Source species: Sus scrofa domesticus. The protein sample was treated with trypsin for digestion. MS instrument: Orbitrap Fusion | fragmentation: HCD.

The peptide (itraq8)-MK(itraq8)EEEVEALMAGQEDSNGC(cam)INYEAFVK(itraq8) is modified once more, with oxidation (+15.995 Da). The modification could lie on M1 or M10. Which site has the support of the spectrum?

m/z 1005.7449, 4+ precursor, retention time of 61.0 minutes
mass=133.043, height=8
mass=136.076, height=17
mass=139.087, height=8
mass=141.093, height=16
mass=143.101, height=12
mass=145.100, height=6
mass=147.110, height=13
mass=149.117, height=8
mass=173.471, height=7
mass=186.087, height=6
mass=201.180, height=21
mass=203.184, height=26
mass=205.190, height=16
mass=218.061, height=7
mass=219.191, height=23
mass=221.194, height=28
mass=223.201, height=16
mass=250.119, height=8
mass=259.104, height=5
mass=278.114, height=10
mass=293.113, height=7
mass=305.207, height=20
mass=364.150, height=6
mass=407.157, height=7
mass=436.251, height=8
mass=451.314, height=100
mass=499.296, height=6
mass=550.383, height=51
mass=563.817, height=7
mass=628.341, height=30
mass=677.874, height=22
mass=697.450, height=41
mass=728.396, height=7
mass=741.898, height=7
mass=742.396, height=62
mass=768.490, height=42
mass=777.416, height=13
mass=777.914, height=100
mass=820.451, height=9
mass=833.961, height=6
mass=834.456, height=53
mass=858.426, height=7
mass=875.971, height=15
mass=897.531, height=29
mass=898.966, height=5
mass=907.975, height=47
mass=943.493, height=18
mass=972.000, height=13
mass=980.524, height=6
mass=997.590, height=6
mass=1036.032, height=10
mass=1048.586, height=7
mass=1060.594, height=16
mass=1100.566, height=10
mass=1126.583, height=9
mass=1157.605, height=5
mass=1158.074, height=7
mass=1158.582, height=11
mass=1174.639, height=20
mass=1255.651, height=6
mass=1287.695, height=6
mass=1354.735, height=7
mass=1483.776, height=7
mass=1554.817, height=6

Putting the modification on M10 matches b7++ at 742.396, b8++ at 777.914 and b9++ at 834.456; putting it on M1 does not. It sits on M10: (itraq8)-MK(itraq8)EEEVEALM(ox)AGQEDSNGC(cam)INYEAFVK(itraq8).

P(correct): 99%
Labelled peaks: 133.043 immonium C(cam); 136.076 immonium Y; 186.087 int GQ; 218.061 int GC(cam); 250.119 int NY-CO; 259.104 int SNG; 278.114 int NY; 293.113 int YE; 364.150 int YEA; 436.251 b1+; 451.314 y1+; 499.296 b3++; 550.383 y2+; 563.817 b4++; 628.341 b5++; 677.874 b6++; 697.450 y3+; 742.396 b7++; 768.490 y4+; 777.914 b8++; 834.456 b9++; 897.531 y5+; 898.966 b10-H2O++; 907.975 b10++; 943.493 b11++; 972.000 b12++; 997.590 b3+; 1036.032 b13++; 1060.594 y6+; 1157.605 y7-NH3+; 1158.074 b15++; 1158.582 b15++ 13C; 1174.639 y7+; 1354.735 b6+; 1483.776 b7+; 1554.817 b8+